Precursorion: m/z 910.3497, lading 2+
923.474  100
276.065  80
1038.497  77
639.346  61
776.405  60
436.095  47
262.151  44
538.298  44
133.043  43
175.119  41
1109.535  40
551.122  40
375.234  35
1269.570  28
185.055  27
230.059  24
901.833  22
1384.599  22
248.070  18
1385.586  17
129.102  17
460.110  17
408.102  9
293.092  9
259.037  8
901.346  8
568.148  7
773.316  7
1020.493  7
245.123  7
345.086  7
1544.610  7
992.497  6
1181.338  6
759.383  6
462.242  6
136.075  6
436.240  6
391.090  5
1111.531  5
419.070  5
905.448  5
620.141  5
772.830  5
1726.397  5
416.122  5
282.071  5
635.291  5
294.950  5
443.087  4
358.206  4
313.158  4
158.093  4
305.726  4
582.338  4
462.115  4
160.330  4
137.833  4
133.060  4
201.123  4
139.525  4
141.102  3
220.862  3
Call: C[Carbamidomethyl]DC[Carbamidomethyl]DC[Carbamidomethyl]ADFHTYLSR
Assignment confidence: firm, 99%
Alternatives: nothing close
Modified residues: carbamidomethylation on C1, carbamidomethylation on C3 and carbamidomethylation on C5 | Elemental formula: C73H106N22O27S3 | Matched intensity: 79% | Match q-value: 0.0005 | Neutral mass: 1818.685 Da | Specificity: one end was not made by the enzyme
Matched peaks: 133.043 a1, 136.075 immonium Y, 158.093 y1-NH3, 175.119 y1, 201.123 LS internal, 245.123 y2-NH3, 248.070 a2, 262.151 y2, 276.065 b2, 358.206 y3-NH3, 375.234 y3, 391.090 DC[Carbamidomethyl]D internal, 408.102 a3, 436.095 b3, 462.242 y7(2+), 538.298 y4, 551.122 b4, 635.291 y10(2+), 639.346 y5, 759.383 y6-NH3, 776.405 y6, 901.346 precursor-H2O(2+), 901.833 precursor-NH3(2+), 923.474 y7, 1020.493 y8-H2O, 1038.497 y8, 1109.535 y9, 1181.338 b9, 1269.570 y10, 1384.599 y11, 1544.610 y12

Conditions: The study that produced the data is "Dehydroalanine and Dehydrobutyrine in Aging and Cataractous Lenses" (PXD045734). Derived from Homo sapiens. Recorded for this sample: material: lens fiber cells; extract: urea-insoluble fraction; lens region: outer nucleus. The protease here was trypsin. Mass spectrometer Q Exactive, fragmentation HCD.